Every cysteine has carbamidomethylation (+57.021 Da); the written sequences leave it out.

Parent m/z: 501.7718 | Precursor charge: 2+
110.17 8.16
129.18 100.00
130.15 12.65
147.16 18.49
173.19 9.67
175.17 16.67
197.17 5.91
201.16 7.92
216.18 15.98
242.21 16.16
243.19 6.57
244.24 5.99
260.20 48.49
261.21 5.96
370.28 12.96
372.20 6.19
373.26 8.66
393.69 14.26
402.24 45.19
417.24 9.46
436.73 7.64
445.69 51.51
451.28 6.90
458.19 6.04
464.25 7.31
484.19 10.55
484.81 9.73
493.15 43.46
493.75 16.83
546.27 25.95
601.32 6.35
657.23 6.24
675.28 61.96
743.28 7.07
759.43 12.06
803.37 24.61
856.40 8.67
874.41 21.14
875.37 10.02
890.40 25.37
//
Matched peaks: 110.17 imm. H, 129.18 y1-H2O, 147.16 y1, 216.18 a2, 242.21 y2-H2O, 260.20 y2, 372.20 b7^2, 402.24 b4, 464.25 y4, 493.15 precursor-H2O^2, 493.75 precursor-NH3^2, 601.32 y5, 743.28 b7, 759.43 y7, 856.40 b8, 874.41 y8, 875.37 y8 M+1
Best hit: KDSAHGFLK
Conf.: confident
Also possible: n/a
Modifications: none; Theoretical neutral mass: 1001.5294 Da; Cleavages seen: 6 of 8; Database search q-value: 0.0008; Protein match: Serotransferrin (TF, P02787); Position in protein: 315-323; Organism: Homo sapiens; Observed mass: 1001.529 Da

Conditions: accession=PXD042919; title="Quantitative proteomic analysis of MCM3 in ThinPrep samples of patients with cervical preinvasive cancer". Species sampled: Homo sapiens. Sample details: material: cervical cytology cells (ThinPrep liquid-based sample); method: Orbitrap Fusion Lumos, DDA. Peptides were generated by digestion with trypsin. Fragments were measured at unit resolution, so match them within 0.5 m/z.